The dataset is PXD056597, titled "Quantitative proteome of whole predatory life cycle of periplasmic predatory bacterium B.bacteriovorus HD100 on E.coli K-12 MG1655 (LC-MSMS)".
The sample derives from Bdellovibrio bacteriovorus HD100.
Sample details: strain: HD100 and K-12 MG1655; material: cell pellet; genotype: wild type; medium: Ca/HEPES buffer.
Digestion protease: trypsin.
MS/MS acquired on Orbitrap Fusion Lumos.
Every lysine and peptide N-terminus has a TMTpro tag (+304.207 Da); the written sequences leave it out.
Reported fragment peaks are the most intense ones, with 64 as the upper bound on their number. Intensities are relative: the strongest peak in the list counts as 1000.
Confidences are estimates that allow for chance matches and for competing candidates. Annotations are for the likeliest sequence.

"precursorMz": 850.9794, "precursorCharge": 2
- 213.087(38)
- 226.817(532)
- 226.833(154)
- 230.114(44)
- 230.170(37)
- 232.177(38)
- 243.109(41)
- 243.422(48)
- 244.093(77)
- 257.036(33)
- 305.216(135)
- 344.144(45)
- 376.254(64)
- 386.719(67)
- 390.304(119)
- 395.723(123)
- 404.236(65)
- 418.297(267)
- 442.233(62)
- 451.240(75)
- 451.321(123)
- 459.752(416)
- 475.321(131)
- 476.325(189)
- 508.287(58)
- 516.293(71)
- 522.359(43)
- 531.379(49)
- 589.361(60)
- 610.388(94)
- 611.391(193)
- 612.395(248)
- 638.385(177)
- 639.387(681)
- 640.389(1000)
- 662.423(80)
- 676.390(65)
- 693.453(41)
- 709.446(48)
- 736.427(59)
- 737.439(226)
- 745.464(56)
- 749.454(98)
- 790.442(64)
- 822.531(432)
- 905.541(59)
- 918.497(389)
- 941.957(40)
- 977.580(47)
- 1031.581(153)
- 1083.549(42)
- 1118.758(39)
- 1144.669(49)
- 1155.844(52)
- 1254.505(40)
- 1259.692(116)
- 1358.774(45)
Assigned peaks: 213.09 [y2-NH3] | 230.11 [y2] | 305.22 [tag ion] | 390.30 [a1] | 418.30 [b1] | 589.36 [b3] | 676.39 [b4] | 790.44 [b5] | 918.50 [b6] | 1031.58 [b7] | 1144.67 [b8] | 1259.69 [b9] | 1358.77 [b10]
Call: INGSNQILDVINP (0.98)
Monoisotopic mass: 1699.9429 Da
Precursor mass error: +0.8 ppm
Taxon: Bdellovibrio bacteriovorus
Precursor neutral mass: 1699.944 Da
Residues the ladder does not order: N2-G3, N12-P13